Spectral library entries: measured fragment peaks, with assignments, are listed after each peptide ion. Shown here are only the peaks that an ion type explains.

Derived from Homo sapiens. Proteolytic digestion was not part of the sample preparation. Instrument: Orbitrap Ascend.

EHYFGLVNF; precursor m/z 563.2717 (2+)
110.0715	187	imm. H
120.0808	999	imm. F
136.0759	193	imm. Y
166.0863	293	y1
214.1190	73	internal VN
249.0988	197	b2-H2O
263.1032	187	y2-NH3
267.1089	448	b2
280.1300	119	y2
301.1299	84	internal HY
412.1608	99	b3-H2O
430.1690	272	b3
Probability correct: 0.95

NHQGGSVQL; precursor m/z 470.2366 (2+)
110.0712	32	imm. H
132.1020	173	y1
159.1130	49	internal SV-CO
169.0968	27	internal SV-H2O
187.1080	37	internal SV
200.1395	16	internal VQ-CO
228.1348	70	internal VQ
235.0830	63	b2-NH3
242.1501	483	y2-H2O
243.1341	470	y2-NH3
252.1093	324	b2
260.1608	117	y2
266.1253	19	internal HQ
291.1255	33	b6(2+)
340.6589	49	b7(2+)
342.2031	20	y3-NH3
362.1569	19	b3-H2O
363.1409	36	b3-NH3
380.1676	183	b3
395.6841	17	b8-H2O(2+)
420.1657	24	b4-NH3
437.1896	41	b4
477.1847	37	b5-NH3
494.2111	187	b5
553.2504	35	a6
563.2324	884	b6-H2O
581.2430	999	b6
652.3174	359	a7
662.3011	918	b7-H2O
680.3116	667	b7
780.3754	32	a8
790.3620	39	b8-H2O
791.3477	109	b8-NH3
808.3707	548	b8
Probability correct: 0.99